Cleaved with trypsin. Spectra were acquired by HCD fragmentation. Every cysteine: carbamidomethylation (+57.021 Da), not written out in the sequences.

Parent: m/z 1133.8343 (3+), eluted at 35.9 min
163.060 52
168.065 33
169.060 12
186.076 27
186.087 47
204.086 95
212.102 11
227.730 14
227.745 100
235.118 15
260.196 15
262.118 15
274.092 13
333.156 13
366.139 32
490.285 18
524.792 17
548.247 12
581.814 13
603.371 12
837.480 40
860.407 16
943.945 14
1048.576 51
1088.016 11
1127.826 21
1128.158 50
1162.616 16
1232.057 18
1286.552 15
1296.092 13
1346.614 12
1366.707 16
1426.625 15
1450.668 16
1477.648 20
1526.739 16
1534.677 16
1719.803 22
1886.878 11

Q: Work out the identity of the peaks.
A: 169.060 b2-NH3 | 186.087 b2 | 212.102 internal NP | 235.118 internal PH | 260.196 y2 | 262.118 internal NF | 333.156 b3 | 490.285 y4 | 524.792 y9²⁺ | 548.247 b5 | 581.814 y10²⁺ | 603.371 y5 | 837.480 y7 | 943.945 y16²⁺ | 1048.576 y9 | 1127.826 prec-H2O³⁺ | 1128.158 prec-NH3³⁺ | 1162.616 y10 | 1296.092 y22²⁺ | 1346.614 y23²⁺ | 1366.707 y12 | 1426.625 y24²⁺ | 1526.739 y13 | 1886.878 y16

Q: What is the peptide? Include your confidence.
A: ANFNTCTECQSTVCSLCGFNPNPHLTEIK
Estimated confidence: 0.99
Not ruled out: none